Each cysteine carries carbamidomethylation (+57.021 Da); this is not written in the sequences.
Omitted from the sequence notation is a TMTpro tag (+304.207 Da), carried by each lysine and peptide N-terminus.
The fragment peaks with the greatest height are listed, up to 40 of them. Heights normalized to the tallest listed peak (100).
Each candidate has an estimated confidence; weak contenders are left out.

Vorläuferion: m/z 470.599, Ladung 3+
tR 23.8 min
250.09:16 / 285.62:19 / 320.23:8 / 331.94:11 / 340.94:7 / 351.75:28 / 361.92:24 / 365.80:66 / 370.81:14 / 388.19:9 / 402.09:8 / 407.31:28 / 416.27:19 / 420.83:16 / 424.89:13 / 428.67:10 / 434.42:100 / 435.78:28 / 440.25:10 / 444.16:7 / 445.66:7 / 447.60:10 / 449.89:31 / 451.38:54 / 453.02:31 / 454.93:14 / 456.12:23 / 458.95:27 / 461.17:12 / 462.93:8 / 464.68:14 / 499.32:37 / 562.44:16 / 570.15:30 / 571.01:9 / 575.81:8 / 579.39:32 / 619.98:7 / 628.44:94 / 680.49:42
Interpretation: GHACTQK
How sure: near certain, 99%
Mods: only the fixed ones; Elemental formula: C47[13C]14H102N14[15N]4O17S; Explained intensity: 33%; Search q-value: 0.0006; Observed mass: 1408.775 Da; Order not shown by the fragments: G1-H2
Annotation: 365.80 b4++, 451.38 y1+, 680.49 y3+, 499.32 b2+, 579.39 y2+, 407.31 b5-H2O++, 416.27 b5++, 420.83 y4++, 464.68 precursor-H2O+++, 340.94 y3++

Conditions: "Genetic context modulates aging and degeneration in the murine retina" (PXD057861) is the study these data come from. The sample material stems from Mus musculus. Sample conditions: material: retina; mixed conditions: nine mouse strains at 4, 12 and 18 months, both sexes, plus pooled carrier channel. For digestion, trypsin was used. The spectra come from Orbitrap Eclipse, and fragmentation was by CID. Fragment tolerance: 0.5 m/z.